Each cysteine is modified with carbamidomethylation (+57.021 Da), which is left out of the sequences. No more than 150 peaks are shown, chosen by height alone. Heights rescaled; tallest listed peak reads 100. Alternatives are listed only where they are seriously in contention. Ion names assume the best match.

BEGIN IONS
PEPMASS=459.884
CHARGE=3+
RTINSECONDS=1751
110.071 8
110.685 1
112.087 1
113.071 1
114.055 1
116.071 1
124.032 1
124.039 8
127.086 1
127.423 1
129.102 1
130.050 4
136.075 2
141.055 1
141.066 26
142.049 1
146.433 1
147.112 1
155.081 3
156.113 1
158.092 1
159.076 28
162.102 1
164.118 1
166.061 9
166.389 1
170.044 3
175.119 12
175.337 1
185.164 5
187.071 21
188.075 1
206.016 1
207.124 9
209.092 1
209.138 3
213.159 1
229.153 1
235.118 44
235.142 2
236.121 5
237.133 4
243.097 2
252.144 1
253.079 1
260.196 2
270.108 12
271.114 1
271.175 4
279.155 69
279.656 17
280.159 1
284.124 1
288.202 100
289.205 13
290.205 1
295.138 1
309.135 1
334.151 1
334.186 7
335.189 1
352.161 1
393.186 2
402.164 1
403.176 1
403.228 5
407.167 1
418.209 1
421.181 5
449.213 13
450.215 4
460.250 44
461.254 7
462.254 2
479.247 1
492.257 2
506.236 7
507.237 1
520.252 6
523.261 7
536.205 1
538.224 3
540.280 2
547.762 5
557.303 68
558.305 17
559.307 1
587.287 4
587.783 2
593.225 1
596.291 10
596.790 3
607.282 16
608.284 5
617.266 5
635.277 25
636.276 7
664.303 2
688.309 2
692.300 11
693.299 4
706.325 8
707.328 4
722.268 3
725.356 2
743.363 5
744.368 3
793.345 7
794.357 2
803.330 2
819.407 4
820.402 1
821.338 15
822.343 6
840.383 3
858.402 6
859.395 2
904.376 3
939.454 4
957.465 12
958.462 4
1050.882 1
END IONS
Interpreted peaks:
* 175.119 = y1+
* 288.202 = y2+
* 403.228 = y3+
* 557.303 = y5+
* 279.155 = y5++
* 743.363 = y7+
* 858.402 = y8+
* 957.465 = y9+
* 547.762 = y10++
* 596.291 = y11++
* 187.071 = b2+
* 284.124 = b3+
* 421.181 = b4+
* 520.252 = b5+
* 635.277 = b6+
* 692.300 = b7+
* 821.338 = b8+
* 158.092 = y1-NH3+
* 271.175 = y2-NH3+
* 540.280 = y5-NH3+
* 725.356 = y7-H2O+
* 840.383 = y8-H2O+
* 939.454 = y9-H2O+
* 587.287 = y11-H2O++
* 403.176 = b4-H2O+
* 617.266 = b6-H2O+
* 309.135 = b6-H2O++
* 803.330 = b8-H2O+
* 402.164 = b8-H2O++
* 159.076 = a2+
* 393.186 = a4+
* 492.257 = a5+
* 607.282 = a6+
* 664.303 = a7+
* 793.345 = a8+
* 127.086 = int(PG-CO)
* 155.081 = int(PG)
* 207.124 = int(PH-CO)
* 209.138 = int(HV-CO)
* 235.118 = int(PH)
* 237.133 = int(HV)
* 270.108 = int(PGD)
* 334.186 = int(PHV)
* 352.161 = int(HVD)
* 449.213 = int(PHVD)
* 506.236 = int(PHVDG)
* 110.071 = Imm-H
* 112.087 = Imm-R-NH3
* 188.075 = b2+ 13C
* 236.121 = int(PH) 13C
* 271.114 = int(PGD) 13C
* 279.656 = y5++ 13C
* 280.159 = y5++ 13C2
* 289.205 = y2+ 13C
* 335.189 = int(PHV) 13C
* 450.215 = int(PHVD) 13C
* 507.237 = int(PHVDG) 13C
* 558.305 = y5+ 13C
* 559.307 = y5+ 13C2
* 596.790 = y11++ 13C
* 608.284 = a6+ 13C
* 636.276 = b6+ 13C
* 693.299 = b7+ 13C
* 744.368 = y7+ 13C
* 822.343 = b8+ 13C
* 958.462 = y9+ 13C
Matches: {"GEPHVDGEPGDLR": "secure"}
Mods: none | Chemical formula: C57H88N18O22 | Calculated monoisotopic mass: 1376.6321 Da | Explained intensity: 79% | Backbone bonds with an ion: 10 of 12 | Source protein: DnaJ homolog subfamily B member 11 (DNAJB11, Q9UBS4) | Residues: 228-240 | Residues the ladder does not order: G1-E2, P9-G10

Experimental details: The sample originates from Homo sapiens. Fragmentation | HCD.